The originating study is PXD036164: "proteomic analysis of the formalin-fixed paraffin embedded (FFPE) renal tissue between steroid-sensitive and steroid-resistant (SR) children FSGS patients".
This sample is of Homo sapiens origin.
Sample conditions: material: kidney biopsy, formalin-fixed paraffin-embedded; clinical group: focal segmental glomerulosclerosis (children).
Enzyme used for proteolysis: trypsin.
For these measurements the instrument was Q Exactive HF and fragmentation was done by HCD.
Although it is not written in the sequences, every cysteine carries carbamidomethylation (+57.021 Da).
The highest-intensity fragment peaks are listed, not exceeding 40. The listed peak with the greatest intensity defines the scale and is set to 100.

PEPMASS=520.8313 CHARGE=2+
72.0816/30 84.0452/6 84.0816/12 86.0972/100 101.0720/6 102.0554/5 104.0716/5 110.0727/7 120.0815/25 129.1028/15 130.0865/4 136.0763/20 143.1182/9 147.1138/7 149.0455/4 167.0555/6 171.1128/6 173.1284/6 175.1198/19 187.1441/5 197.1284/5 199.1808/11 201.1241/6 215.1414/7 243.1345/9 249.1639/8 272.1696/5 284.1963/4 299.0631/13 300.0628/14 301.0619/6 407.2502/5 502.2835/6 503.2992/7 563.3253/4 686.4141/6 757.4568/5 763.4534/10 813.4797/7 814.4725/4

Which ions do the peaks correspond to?
y1 +R = 175.1198; y2 +P = 272.1696; y6 = 686.4141; y7 +A = 757.4568; b2 +GL = 171.1128; b3 +L = 284.1963; a2 = 143.1182; L/I immonium = 86.0972

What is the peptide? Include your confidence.
GLLATSLLPR
Conf.: secure, 99%

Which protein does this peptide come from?
RNA polymerase II-associated protein 1 (RPAP1, Q9BWH6), residues 538 to 547.

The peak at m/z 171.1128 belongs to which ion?
The annotation at m/z 171.1128 is b2, which stands for the first 2 residues (GL), charge 1+.

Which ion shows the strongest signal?
m/z 86.0972 is assigned as L/I immonium, that is, the immonium ion of leucine or isoleucine.

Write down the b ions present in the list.
b2 and b3.